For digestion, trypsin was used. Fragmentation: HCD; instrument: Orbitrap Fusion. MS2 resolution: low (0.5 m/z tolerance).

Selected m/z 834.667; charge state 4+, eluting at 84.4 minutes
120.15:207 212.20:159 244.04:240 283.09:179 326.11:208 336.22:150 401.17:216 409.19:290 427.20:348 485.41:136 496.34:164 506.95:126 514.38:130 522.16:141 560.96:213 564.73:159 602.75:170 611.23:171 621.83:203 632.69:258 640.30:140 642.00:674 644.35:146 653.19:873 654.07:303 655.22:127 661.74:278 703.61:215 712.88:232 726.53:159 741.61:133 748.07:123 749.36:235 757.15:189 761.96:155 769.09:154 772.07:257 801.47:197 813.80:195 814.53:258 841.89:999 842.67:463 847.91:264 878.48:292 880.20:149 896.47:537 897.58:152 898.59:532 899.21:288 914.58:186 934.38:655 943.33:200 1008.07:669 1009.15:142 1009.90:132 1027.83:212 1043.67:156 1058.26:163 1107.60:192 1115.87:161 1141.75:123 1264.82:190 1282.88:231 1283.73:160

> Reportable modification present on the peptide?
Yes. Modification(s): oxidation on M1.

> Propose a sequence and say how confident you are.
#1 M[Oxidation]YIHTSFPNNTFALGLDDPGTILWQDKPK (prob. 0.99)

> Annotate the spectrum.
801.47 [y6]; 914.58 [y7]; 514.38 [y8^2]; 1282.88 [y11]; 642.00 [y11^2]; 757.15 [y13^2]; 813.80 [y14^2]; 841.89 [y15^2]; 898.59 [y16^2]; 934.38 [y17^2]; 1058.26 [y19^2]; 749.36 [b6]; 896.47 [b7]; 1107.60 [b9]; 611.23 [b10^2]; 661.74 [b11^2]; 1264.82 [y11-H2O]; 644.35 [b5-H2O]; 878.48 [b7-H2O]; 283.09 [a2]; 244.04 [y2 or y4^2]; 1027.83 [b18^2 or y8]; 120.15 [imm. F]; 897.58 [b7 iso1]; 1283.73 [y11 iso1]

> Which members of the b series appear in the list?
b6, b7, b9, b10 and b11.

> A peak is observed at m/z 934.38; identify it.
m/z: 934.38 | Ion: y17^2 | Description: the last 17 residues (ALGLDDPGTILWQDKPK), charge 2+